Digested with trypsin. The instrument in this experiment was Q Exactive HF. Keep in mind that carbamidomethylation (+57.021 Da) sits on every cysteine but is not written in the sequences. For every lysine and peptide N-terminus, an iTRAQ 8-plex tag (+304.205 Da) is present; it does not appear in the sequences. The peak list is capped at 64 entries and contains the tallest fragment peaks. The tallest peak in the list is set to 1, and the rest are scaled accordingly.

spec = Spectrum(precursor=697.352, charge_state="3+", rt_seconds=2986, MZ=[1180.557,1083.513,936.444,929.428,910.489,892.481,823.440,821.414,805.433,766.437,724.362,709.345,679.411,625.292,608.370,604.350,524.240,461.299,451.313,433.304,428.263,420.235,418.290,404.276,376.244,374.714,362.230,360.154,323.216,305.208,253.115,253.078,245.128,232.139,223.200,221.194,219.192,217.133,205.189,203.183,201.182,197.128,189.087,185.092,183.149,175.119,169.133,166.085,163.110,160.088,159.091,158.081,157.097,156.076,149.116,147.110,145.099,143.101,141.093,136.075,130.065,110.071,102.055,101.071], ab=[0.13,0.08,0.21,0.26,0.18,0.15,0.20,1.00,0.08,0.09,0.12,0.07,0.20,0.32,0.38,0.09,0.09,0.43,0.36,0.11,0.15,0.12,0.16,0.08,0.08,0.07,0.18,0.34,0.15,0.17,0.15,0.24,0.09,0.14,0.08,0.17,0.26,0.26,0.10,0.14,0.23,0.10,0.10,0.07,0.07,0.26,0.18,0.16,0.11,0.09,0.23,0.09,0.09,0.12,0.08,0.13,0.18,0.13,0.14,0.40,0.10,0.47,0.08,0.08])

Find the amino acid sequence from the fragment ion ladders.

Precursor record: m/z 697.352 | charge 3+ | neutral mass 2089.034 Da.

For the y series, read from the C-terminus and start from water plus a proton (19.018):
y1 175.119: +156.101 = R
y2 232.139: +57.020 = G
y4 524.240: +292.101 = a gap (could be E + Y, in either order)
y5 625.292: +101.052 = T
y6 724.362: +99.070 = V
y7 821.414: +97.052 = P
y8 936.444: +115.030 = D
y9 1083.513: +147.069 = F
y10 1180.557: +97.044 = P
Mass difference, last y ion to MH+: 909.48 = residues left unassigned

b ions in order from the N-terminus, measured from a proton (1.007):
b1 362.230: +361.223 = G with the terminal +304.21
b2 461.299: +99.069 = V
b3 608.370: +147.071 = F
b4 679.411: +71.041 = A
b5 766.437: +87.026 = S
b7 910.489: +144.052 = a gap (could be G + S, in either order)

Sequence with mass gaps: GVFAS[144.052 Da]PFDPVT[292.101 Da]GR.

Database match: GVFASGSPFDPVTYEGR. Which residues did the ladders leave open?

144.052 Da is GS, whose residues add up to 144.053.
292.101 Da is YE, whose residues add up to 292.106.
Calculated mass 2089.042 Da; observed 2089.034 Da.

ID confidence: 0.99
Ions assigned: 821.41 y7, 461.30 b2, 136.08 immonium Y, 608.37 b3, 360.15 int PFD, 625.29 y5, 175.12 y1, 936.44 y8, 679.41 b4, 362.23 b1, 910.49 b7, 892.48 b7-H2O, 232.14 y2, 1180.56 y10, 724.36 y6, 433.30 a2, 766.44 b5, 524.24 y4, 102.06 immonium E, 1083.51 y9